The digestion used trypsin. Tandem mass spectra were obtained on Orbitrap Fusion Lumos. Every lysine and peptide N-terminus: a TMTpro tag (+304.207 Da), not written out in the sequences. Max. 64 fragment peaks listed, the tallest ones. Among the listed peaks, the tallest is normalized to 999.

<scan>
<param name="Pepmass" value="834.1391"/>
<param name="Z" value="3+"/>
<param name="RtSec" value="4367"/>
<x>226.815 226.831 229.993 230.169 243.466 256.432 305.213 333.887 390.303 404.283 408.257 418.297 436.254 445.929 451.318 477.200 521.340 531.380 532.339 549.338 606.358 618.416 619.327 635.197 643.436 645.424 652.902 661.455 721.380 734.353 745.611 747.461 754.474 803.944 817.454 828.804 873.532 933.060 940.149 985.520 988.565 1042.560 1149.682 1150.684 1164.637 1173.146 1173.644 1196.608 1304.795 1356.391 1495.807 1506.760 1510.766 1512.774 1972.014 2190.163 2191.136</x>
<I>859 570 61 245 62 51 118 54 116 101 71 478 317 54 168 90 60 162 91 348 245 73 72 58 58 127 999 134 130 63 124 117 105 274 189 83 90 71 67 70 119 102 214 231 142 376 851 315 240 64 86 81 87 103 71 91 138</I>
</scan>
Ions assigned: [(305.213, "tag ion"), (390.303, "a1+"), (418.297, "b1+"), (451.318, "y1+"), (531.380, "b2+"), (618.416, "b3+"), (652.902, "y9++"), (661.455, "y3+"), (747.461, "b4+"), (985.520, "y15++"), (1196.608, "b8+"), (1304.795, "y9+")]
Call: LLSENGYDPVYGARPLK [0.90]
Modifications: only the fixed ones
Elemental formula: C102[13C]14H184N24[15N]4O32
Calculated mass: 2499.3983 Da
Mass error: -1.1 ppm
Bonds covered: 7 of 16
Measured neutral mass: 2499.395 Da